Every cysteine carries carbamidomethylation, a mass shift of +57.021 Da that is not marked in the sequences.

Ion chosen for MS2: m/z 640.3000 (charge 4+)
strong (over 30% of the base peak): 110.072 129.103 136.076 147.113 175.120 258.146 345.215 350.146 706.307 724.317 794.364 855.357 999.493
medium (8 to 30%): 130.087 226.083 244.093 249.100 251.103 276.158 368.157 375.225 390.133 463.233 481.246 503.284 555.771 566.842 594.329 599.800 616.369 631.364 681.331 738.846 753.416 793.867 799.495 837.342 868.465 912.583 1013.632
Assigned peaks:
724.317 b6
855.357 b7
136.076 Imm-Y
129.103 y1-H2O
794.364 y13-NH3²⁺
147.113 y1
110.072 Imm-H
999.493 y8
258.146 y2-H2O
706.307 b6-H2O
738.846 y12²⁺
251.103 internal-SY
616.369 y5
503.284 y4
555.771 y9-NH3²⁺
375.225 y3
130.087 y1-NH3
599.800 y10²⁺
837.342 b7-H2O
276.158 y2
681.331 y11²⁺
244.093 internal-QD
793.867 y13-H2O²⁺
Best candidate: KSEESYMVQDYAQMN(+0.98)HIQVEK
P(correct): 0.90
Other contenders: n/a
Modifications: deamidation on N15; Molecular formula: C109H168N28O39S2; Mass error: +9.5 ppm; Cleavages seen: 11 of 20; Organism: Homo sapiens

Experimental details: Derived from Homo sapiens. The peptides result from digestion with trypsin. Precursors were fragmented using HCD.